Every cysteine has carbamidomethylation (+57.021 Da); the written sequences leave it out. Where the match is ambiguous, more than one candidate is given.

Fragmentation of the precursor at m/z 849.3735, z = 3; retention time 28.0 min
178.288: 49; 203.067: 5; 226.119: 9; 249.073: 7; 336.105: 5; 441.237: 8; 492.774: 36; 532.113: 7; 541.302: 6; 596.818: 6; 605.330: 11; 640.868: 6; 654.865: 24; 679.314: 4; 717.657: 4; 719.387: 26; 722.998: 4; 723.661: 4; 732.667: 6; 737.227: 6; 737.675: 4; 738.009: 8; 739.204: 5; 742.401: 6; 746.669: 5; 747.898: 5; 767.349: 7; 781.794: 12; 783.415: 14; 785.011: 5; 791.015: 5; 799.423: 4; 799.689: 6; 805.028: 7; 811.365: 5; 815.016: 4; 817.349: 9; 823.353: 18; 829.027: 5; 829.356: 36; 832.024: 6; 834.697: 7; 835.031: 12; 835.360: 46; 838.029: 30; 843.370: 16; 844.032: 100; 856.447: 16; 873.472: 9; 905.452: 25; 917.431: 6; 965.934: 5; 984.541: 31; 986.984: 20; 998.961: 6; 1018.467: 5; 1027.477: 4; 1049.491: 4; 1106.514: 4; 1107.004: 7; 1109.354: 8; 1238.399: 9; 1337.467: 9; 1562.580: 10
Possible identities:
1. RFHTLSGGKPQVEGAEDYTDSDD with a sodium ion in place of a proton (+21.982 Da) (unlocalised) [strong]
Assigned peaks: 249.07 y2 | 336.11 y3 | 441.24 b3 | 492.77 b9²⁺ | 541.30 b10²⁺ | 596.82 b11-NH3²⁺ | 605.33 b11²⁺ | 654.87 b12²⁺ | 719.39 b13²⁺ | 737.23 y6 | 742.40 b6 | 747.90 b14²⁺ | 783.42 b15²⁺ | 799.42 b7 | 843.37 prec-H2O³⁺ | 856.45 b8 | 905.45 b17²⁺ | 984.54 b9 | 986.98 b18²⁺ | 1109.35 y10 | 1238.40 y11 | 1337.47 y12 | 1562.58 y14

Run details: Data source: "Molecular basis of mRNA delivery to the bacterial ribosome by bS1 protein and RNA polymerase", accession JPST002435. The sample was taken from Escherichia coli. Conditions of this sample: fraction: peptide SEC fraction 8. The protease here was trypsin. Setup: Orbitrap Fusion Lumos, HCD.